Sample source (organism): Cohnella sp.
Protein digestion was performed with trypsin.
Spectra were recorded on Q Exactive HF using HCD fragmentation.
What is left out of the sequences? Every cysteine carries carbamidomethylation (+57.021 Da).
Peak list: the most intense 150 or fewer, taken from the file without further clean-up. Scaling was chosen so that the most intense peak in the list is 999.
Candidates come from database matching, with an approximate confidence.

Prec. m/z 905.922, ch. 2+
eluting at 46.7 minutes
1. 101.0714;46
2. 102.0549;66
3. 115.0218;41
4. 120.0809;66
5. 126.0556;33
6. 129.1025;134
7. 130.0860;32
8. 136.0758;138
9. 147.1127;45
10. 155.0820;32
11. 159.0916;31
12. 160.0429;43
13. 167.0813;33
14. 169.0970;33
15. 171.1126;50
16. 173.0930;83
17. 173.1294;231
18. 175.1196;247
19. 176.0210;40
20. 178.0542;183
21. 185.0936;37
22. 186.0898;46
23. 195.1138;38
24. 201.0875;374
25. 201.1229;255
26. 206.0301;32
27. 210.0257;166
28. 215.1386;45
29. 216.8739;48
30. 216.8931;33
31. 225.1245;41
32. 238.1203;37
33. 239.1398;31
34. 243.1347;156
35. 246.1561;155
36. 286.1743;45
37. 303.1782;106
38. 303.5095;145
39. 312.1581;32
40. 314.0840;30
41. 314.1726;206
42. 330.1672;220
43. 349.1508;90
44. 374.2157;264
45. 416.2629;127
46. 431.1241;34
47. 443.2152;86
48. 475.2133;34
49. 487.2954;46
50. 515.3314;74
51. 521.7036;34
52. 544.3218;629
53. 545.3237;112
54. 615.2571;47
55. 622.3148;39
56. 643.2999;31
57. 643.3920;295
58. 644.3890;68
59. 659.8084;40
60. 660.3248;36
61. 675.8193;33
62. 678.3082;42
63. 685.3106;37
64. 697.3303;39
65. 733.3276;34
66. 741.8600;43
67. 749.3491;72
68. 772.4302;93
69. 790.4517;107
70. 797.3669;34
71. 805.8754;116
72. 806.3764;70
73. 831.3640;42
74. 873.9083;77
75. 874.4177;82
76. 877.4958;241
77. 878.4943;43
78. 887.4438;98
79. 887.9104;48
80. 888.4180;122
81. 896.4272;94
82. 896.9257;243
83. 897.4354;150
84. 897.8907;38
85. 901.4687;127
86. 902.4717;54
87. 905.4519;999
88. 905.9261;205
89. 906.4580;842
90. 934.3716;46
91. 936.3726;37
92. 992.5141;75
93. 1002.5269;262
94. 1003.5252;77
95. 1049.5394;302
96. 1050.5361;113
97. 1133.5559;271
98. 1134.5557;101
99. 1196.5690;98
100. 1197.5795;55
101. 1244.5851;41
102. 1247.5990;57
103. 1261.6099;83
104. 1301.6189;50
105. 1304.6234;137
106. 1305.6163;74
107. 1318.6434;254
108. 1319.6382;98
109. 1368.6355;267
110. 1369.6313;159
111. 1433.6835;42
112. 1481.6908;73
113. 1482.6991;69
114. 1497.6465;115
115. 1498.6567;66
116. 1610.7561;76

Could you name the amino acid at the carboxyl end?
Arginine, R.

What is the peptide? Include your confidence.
AEIEGDM(ox)GDSFVGLQAR
Posterior probability: 99%

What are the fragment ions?
y1 175.1196; y2 246.1561; y3 374.2157; y4 487.2954; y5 544.3218; y6 643.3920; y7 790.4517; y8 877.4958; y9 992.5141; y10 1049.5394; y11 1196.5690; y13 1368.6355; y14 1497.6465; y14++ 749.3491; y15 1610.7561; y15++ 805.8754; b2 201.0875; b3 314.1726; b4 443.2152; b6 615.2571; y12-CH4SO 1247.5990; y13-CH4SO 1304.6234; y13-H2O++ 675.8193; y15-NH3++ 797.3669; a2 173.0930; a3 286.1743; p-H2O++ 896.9257; p++ 905.9261; internal-GL 171.1126; internal-EI-CO 215.1386; internal-EI-H2O 225.1245; internal-EI 243.1347; imm. Q 101.0714; imm. E 102.0549; imm. F 120.0809; y5 iso1 545.3237; y15++ iso1 806.3764; y8 iso1 878.4943; p-H2O++ iso1 897.4354; y10 iso1 1050.5361; y11 iso1 1197.5795; y13-CH4SO iso1 1305.6163; y13 iso1 1369.6313; y14 iso1 1498.6567